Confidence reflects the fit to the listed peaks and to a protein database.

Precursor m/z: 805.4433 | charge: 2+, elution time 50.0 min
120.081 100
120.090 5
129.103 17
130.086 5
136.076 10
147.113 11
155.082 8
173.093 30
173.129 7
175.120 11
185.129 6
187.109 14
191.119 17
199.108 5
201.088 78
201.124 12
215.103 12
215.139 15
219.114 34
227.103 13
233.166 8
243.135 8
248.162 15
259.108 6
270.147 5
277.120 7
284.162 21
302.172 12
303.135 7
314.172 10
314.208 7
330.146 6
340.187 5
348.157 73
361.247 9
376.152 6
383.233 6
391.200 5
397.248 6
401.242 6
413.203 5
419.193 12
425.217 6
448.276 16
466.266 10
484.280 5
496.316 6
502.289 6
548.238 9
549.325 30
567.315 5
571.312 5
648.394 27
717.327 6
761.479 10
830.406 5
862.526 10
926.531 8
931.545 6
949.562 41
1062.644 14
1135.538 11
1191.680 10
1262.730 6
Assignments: y(1) +K 147.113; y(2) +T 248.162; y(3) +L 361.247; y(4) +S 448.276; y(5) +T 549.325; y(6) +V 648.394; y(7) +I 761.479; y(8) +T 862.526; y(9) +S 949.562; y(10) +I 1062.644; y(11) +E 1191.680; y(12) +A 1262.730; b(2) +AE 201.088; b(3) +F 348.157; b(4) +A 419.193; b(5) +E 548.238; y(1)-H2O 129.103; y(1)-NH3 130.086; y(9)-H2O 931.545; b(3)-H2O 330.146; a(2) 173.093; a(4) 391.200; int. IS-CO 173.129; int. FA-CO 191.119; int. IS 201.124; int. TI 215.139; int. FA 219.114; int. EI 243.135; int. EF-H2O 259.108; int. EF 277.120; int. IST-H2O 284.162; int. IST 302.172; int. AEI 314.172; int. TIV 314.208; int. STIV 401.242; imm. F 120.081
Ranked matches:
#1 AEFAEISTIVTSLTK (confidence 99%)
Elemental formula: C72H120N16O25; Calculated monoisotopic mass: 1608.8611 Da; Precursor error: +6.8 ppm; Precursor neutral mass: 1608.872 Da

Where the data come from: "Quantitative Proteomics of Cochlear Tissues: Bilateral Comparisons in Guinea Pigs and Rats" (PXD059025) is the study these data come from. The study covers Rattus norvegicus and Cavia porcellus. Recorded for this sample: run type: fraction series; material: cochlea (whole tissue); health: healthy; extract: SDS-PAGE in-gel trypsin digest; fraction: gel slice 3. Proteolytic enzyme: trypsin. Measured on Q Exactive (HCD).